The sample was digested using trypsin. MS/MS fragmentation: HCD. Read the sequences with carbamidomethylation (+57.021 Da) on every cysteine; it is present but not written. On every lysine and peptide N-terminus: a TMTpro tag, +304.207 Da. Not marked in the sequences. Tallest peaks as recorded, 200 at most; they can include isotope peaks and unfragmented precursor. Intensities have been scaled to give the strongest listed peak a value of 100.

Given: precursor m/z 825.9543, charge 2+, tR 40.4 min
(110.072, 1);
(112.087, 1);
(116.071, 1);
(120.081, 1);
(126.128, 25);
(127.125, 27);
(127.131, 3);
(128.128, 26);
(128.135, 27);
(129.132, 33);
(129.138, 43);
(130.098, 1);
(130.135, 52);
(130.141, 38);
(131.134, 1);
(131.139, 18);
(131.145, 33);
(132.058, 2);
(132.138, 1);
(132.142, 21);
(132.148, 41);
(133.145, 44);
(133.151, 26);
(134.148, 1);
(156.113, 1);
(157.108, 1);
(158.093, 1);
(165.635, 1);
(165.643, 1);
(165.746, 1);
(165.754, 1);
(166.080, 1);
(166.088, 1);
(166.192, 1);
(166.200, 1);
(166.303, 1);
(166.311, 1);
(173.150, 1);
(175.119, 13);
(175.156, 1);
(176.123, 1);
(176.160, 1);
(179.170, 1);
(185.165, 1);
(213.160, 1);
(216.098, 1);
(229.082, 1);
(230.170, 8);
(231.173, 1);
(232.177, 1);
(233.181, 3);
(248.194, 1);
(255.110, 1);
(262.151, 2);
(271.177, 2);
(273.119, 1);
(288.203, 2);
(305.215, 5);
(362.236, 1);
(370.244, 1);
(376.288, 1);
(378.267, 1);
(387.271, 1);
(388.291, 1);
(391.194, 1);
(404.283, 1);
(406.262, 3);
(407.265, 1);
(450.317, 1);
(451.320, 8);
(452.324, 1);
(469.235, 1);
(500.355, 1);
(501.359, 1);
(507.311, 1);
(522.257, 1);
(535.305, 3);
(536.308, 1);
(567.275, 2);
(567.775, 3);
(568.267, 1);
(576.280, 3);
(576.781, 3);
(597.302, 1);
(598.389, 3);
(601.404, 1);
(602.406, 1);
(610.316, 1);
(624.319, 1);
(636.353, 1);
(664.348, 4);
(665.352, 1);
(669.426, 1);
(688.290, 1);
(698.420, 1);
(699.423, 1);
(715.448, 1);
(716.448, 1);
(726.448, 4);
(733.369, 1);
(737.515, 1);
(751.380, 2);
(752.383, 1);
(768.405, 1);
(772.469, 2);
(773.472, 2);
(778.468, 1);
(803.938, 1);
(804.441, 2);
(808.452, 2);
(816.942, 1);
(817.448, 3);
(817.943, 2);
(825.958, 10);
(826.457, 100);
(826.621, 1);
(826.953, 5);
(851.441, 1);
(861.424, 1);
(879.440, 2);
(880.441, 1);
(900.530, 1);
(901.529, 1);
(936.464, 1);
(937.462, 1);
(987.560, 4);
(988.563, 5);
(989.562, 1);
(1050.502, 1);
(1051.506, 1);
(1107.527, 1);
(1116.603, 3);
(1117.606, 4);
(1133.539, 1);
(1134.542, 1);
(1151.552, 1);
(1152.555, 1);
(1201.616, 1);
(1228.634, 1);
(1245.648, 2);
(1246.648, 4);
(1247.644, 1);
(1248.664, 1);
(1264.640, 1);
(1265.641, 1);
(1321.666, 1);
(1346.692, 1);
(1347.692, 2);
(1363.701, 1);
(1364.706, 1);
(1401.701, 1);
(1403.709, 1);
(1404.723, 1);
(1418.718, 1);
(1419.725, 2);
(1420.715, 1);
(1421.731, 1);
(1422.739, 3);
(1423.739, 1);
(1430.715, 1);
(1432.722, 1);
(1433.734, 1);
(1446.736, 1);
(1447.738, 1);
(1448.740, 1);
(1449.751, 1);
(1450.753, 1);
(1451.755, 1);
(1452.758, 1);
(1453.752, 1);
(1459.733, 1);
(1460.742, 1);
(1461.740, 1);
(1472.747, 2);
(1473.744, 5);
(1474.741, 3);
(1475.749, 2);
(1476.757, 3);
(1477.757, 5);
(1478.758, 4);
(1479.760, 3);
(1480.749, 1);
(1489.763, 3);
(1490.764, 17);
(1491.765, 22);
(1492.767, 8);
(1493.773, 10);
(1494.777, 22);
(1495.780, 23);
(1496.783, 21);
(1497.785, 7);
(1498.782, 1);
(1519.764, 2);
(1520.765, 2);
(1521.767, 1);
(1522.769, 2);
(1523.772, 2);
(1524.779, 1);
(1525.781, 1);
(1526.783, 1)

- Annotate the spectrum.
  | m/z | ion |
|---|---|
| 175.119 | y1+ +R |
| 288.203 | y2+ +I |
| 387.271 | y3+ +V |
| 500.355 | y4+ +L |
| 601.404 | y5+ +T |
| 715.448 | y6+ +N |
| 772.469 | y7+ +G |
| 900.530 | y8+ +Q |
| 987.560 | y9+ +S |
| 1116.603 | y10+ +E |
| 1245.648 | y11+ +E |
| 406.262 | b1+ +T |
| 535.305 | b2+ +E |
| 664.348 | b3+ +E |
| 751.380 | b4+ +S |
| 879.440 | b5+ +Q |
| 936.464 | b6+ +G |
| 1050.502 | b7+ +N |
| 1151.552 | b8+ +T |
| 1264.640 | b9+ +L |
| 1363.701 | b10+ +V |
| 157.108 | y1-H2O+ |
| 158.093 | y1-NH3+ |
| 271.177 | y2-NH3+ |
| 370.244 | y3-NH3+ |
| 698.420 | y6-NH3+ |
| 733.369 | b4-H2O+ |
| 861.424 | b5-H2O+ |
| 1133.539 | b8-H2O+ |
| 378.267 | a1+ |
| 507.311 | a2+ |
| 636.353 | a3+ |
| 851.441 | a5+ |
| 816.942 | prec-H2O++ |
| 817.448 | prec-NH3++ |
| 825.958 | prec++ |
| 255.110 | int SQG-H2O |
| 273.119 | int SQG |
| 112.087 | imm R-NH3 |
| 305.215 | whole tag |
| 126.128 | reporter |
| 127.125 | reporter |
| 127.131 | reporter |
| 128.128 | reporter |
| 128.135 | reporter |
| 129.132 | reporter |
| 129.138 | reporter |
| 130.135 | reporter |
| 130.141 | reporter |
| 131.134 | reporter |
| 131.139 | reporter |
| 131.145 | reporter |
| 132.138 | reporter |
| 132.142 | reporter |
| 132.148 | reporter |
| 133.145 | reporter |
| 133.151 | reporter |
| 134.148 | reporter |
| 176.123 | y1+ isotope |
| 407.265 | b1+ isotope |
| 501.359 | y4+ isotope |
| 536.308 | b2+ isotope |
| 602.406 | y5+ isotope |
| 665.352 | b3+ isotope |
| 699.423 | y6-NH3+ isotope |
| 716.448 | y6+ isotope |
| 752.383 | b4+ isotope |
| 773.472 | y7+ isotope |
| 817.943 | prec-NH3++ isotope |
| 880.441 | b5+ isotope |
| 901.529 | y8+ isotope |
| 937.462 | b6+ isotope |
| 1051.506 | b7+ isotope |
| 1117.606 | y10+ isotope |
| 1134.542 | b8-H2O+ isotope |
| 1152.555 | b8+ isotope |

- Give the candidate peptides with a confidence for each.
  TEESQGNTLVIR (0.99)

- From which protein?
  SH3 and multiple ankyrin repeat domains protein 2 (SHANK2, Q9UPX8, Homo sapiens), residues 49 to 60.

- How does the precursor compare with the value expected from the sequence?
  Computed m/z 825.9527, giving +1.9 ppm error.

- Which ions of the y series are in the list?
  y1, y2, y3, y4, y5, y6, y7, y8, y9, y10 and y11.

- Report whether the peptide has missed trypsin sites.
  None present.